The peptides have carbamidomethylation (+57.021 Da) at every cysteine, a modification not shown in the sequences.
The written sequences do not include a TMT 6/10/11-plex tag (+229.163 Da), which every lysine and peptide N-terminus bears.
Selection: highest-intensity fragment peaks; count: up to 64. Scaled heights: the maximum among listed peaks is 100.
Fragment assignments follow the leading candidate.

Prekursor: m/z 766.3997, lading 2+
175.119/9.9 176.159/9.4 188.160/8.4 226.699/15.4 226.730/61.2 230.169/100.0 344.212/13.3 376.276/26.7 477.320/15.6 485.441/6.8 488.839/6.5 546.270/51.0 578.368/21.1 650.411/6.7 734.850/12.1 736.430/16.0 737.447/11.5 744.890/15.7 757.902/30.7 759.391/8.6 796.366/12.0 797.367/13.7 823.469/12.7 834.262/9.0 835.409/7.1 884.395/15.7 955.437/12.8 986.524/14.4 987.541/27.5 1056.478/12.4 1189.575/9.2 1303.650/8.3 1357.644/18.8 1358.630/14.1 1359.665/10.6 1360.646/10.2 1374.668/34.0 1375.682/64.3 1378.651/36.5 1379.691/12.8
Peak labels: 376.276 -> y1 +K, 477.320 -> y2 +T, 578.368 -> y3 +T, 736.430 -> y5 +SA, 823.469 -> y6 +S, 986.524 -> y7 +Y, 344.212 -> b1 +N, 546.270 -> b3 +SD, 796.366 -> b5 +YS, 230.169 -> cleaved tag
Top candidate: NSDYSSATTK (prob. 99%)
Calculated mass: 1530.7931 Da
Explained intensity: 35%
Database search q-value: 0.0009
Stretches of unproven order: S2-D3, S6-A7

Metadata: The sample derives from Arabidopsis thaliana. Sample conditions: material: whole seedlings. The sample was digested using trypsin. Fragmentation was carried out by HCD, with Q Exactive as the instrument.